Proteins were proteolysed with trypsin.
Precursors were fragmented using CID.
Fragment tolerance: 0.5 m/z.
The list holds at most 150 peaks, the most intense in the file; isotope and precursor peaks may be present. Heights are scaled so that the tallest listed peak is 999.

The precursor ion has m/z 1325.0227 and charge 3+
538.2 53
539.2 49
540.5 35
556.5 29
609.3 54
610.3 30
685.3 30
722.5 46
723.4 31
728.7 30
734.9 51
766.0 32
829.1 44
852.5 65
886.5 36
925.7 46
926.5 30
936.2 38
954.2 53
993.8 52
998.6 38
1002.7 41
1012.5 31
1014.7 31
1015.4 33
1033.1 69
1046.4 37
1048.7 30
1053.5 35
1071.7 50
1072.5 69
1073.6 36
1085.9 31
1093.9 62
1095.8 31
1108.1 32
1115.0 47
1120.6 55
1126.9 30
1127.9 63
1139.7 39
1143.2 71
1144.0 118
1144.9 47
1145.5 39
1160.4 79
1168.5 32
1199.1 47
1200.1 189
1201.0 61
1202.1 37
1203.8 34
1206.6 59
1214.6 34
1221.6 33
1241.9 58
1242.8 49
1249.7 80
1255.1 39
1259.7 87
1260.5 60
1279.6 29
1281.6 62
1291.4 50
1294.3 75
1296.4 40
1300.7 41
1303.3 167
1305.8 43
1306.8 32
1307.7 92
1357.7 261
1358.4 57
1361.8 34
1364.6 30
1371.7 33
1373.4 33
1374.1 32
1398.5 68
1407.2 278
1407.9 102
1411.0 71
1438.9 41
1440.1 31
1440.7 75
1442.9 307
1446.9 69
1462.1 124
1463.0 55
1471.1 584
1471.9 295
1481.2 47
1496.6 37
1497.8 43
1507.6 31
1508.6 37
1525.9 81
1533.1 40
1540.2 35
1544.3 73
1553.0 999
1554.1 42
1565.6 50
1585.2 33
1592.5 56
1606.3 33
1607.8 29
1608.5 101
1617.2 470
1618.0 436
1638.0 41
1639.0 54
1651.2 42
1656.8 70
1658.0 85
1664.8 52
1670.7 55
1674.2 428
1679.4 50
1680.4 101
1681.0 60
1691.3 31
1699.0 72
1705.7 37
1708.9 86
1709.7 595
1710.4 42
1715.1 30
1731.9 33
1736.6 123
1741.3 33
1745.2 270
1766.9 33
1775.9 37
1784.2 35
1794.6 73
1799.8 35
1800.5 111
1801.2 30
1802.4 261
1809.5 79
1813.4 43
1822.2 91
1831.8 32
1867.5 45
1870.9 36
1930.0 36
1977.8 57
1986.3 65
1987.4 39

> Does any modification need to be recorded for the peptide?
No.

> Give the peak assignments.
y15 at 1658.0 | y21++ at 1144.0 | y22++ at 1200.1 | y26++ at 1407.2 | y27++ at 1442.9 | y28++ at 1471.1 | y29++ at 1553.0 | y30++ at 1617.2 | y31++ at 1674.2 | b12 at 1259.7 | b34++ at 1802.4 | y30-H2O++ at 1608.5 | y32++ or b32++ at 1709.7 | b33-H2O++ or y33-NH3++ at 1736.6 | y33++ or b33++ at 1745.2 | b12 13C at 1260.5

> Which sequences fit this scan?
ENIQAALEYGAVDTVIDAIDTIVTSKDDQTIDAIPVR
Confidence: 90%

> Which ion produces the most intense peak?
Ion: y29++. m/z: 1553.0. Corresponds to the last 29 residues (YGAVDTVIDAIDTIVTSKDDQTIDAIPVR), charge 2+.

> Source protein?
Ribitol-5-phosphate cytidylyltransferase (ispD, A0A0U1MVX0), residues 124 to 160 (shared; other genes: 1).

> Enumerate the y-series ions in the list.
y15, y21, y22, y26, y27, y28, y29, y30 and y31.

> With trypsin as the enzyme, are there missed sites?
Total missed: 1 (after K26).